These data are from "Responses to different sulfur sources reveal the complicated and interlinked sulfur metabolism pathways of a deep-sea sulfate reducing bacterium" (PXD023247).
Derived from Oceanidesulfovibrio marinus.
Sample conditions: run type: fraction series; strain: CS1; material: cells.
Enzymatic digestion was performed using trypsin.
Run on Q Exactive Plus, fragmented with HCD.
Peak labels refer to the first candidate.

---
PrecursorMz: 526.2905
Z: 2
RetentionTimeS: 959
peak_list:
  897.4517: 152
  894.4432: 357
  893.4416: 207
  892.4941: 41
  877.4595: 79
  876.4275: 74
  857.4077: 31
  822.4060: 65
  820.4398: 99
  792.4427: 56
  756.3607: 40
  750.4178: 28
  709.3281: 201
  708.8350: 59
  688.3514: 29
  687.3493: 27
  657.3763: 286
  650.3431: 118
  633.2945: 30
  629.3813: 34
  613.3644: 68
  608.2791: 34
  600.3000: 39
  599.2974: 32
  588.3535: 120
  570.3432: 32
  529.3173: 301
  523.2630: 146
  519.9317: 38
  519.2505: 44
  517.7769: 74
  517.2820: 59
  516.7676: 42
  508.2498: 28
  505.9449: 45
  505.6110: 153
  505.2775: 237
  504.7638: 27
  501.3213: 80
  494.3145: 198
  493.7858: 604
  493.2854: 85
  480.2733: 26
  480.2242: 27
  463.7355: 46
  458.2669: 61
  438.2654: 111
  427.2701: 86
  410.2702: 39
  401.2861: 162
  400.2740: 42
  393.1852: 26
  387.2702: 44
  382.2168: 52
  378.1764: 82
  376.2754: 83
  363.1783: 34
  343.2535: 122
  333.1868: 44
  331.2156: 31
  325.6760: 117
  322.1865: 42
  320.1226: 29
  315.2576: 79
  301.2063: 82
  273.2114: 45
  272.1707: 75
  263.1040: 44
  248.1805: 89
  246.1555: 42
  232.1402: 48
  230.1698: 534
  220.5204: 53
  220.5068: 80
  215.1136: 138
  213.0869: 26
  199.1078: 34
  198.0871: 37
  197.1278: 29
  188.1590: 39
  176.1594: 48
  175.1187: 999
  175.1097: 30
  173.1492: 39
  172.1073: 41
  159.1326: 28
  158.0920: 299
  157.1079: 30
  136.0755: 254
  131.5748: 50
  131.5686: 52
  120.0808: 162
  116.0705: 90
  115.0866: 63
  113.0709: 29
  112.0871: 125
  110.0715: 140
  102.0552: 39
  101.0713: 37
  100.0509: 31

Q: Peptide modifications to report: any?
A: Reportable modification: yes; a TMT 6/10/11-plex tag on the N-terminus.

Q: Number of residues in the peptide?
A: Residue count: 7.

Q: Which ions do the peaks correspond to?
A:
mz,ion
175.1187,y1 +R
232.1402,y2 +G
523.2630,y4 +QY
709.3281,y6 +GE
343.2535,b1 +(tmt)-L
400.2740,b2 +G
529.3173,b3 +E
657.3763,b4 +Q
820.4398,b5 +Y
877.4595,b6 +G
157.1079,y1-18
158.0920,y1-17
215.1136,y2-17
378.1764,y3-17
315.2576,a1
501.3213,a3
629.3813,a4
792.4427,a5
517.2820,prec-18(2+)
517.7769,prec-17(2+)
101.0713,imm Q
102.0552,imm E
112.0871,imm R-17
136.0755,imm Y
230.1698,tag ion

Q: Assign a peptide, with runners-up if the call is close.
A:
1. (tmt)-LGEQYGR (confidence 0.98)

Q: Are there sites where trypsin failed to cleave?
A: Count: 0.